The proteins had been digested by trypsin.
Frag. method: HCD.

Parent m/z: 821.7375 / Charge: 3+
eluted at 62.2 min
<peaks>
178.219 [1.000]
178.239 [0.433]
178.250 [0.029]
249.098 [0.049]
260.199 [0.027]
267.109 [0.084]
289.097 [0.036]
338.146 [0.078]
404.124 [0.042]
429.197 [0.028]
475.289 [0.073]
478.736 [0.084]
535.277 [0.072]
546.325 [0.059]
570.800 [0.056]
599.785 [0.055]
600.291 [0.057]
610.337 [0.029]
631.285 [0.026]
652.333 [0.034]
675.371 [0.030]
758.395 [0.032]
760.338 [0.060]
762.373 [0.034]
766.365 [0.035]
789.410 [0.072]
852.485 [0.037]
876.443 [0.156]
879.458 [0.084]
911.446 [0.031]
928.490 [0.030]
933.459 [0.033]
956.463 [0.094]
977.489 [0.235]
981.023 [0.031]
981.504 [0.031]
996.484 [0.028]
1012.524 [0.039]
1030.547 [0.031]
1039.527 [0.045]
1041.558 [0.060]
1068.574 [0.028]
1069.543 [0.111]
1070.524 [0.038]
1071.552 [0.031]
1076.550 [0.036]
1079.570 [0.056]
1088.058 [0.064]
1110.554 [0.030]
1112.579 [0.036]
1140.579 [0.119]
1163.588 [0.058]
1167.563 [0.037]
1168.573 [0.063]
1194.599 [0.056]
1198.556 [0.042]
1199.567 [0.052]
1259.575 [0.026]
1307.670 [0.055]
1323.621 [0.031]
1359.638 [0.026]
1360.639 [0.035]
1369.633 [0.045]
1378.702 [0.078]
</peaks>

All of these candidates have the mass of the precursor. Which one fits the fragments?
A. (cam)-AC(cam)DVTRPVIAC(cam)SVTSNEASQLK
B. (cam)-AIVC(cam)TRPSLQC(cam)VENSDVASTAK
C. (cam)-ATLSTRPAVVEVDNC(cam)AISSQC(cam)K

Which one? A, (cam)-AC(cam)DVTRPVIAC(cam)SVTSNEASQLK. Matching the b and y ions to the spectrum gives 23 for A, 1 for B and 0 for C.

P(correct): 85%
Assigned peaks:
mz,ion
260.199,y2
289.097,b2
404.124,b3
429.197,b7²⁺
475.289,y4
478.736,b8²⁺
535.277,b9²⁺
546.325,y5
570.800,b10²⁺
675.371,y6
760.338,b6
789.410,y7
876.443,y8
956.463,b8
977.489,y9
981.023,y18²⁺
1030.547,y19²⁺
1041.558,a9
1069.543,b9
1076.550,y10
1088.058,y20²⁺
1140.579,b10
1163.588,y11
1323.621,y12
1369.633,b12-H2O